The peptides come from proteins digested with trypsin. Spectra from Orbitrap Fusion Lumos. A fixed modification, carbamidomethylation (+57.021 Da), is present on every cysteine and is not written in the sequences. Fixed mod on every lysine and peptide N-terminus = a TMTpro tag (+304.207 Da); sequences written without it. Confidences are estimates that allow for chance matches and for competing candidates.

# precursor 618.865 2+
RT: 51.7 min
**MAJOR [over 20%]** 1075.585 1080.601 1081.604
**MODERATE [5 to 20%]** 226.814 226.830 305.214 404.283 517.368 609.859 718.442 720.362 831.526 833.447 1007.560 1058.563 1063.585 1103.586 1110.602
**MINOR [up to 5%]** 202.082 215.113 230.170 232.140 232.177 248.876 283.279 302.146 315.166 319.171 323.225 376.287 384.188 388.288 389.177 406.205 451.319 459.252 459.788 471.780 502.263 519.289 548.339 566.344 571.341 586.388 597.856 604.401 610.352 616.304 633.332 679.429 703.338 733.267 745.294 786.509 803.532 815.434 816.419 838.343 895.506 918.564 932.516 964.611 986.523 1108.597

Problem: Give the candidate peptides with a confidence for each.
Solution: VISNLSSGR - 99%

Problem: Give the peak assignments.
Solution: 215.113 y2-NH3 | 232.140 y2 | 302.146 y3-NH3 | 305.214 intact tag | 315.166 int. ISN | 319.171 y3 | 376.287 a1 | 389.177 y4-NH3 | 404.283 b1 | 406.205 y4 | 502.263 y5-NH3 | 517.368 b2 | 519.289 y5 | 586.388 b3-H2O | 604.401 b3 | 609.859 parent-H2O²⁺ | 610.352 parent-NH3²⁺ | 616.304 y6-NH3 | 633.332 y6 | 703.338 y7-NH3 | 718.442 b4 | 720.362 y7 | 803.532 a5 | 815.434 y8-H2O | 816.419 y8-NH3 | 831.526 b5 | 833.447 y8 | 918.564 b6

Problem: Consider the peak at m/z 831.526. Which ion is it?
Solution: That's b5 at m/z 831.526, in other words the first 5 residues (VISNL), charge 1+.

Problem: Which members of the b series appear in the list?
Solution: b1, b2, b3, b4, b5 and b6.

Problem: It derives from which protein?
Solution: Coenzyme A biosynthesis bifunctional protein CoaBC (dfp, Q6MHI1), residues 210 to 218.

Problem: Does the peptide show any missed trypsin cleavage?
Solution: No site was missed.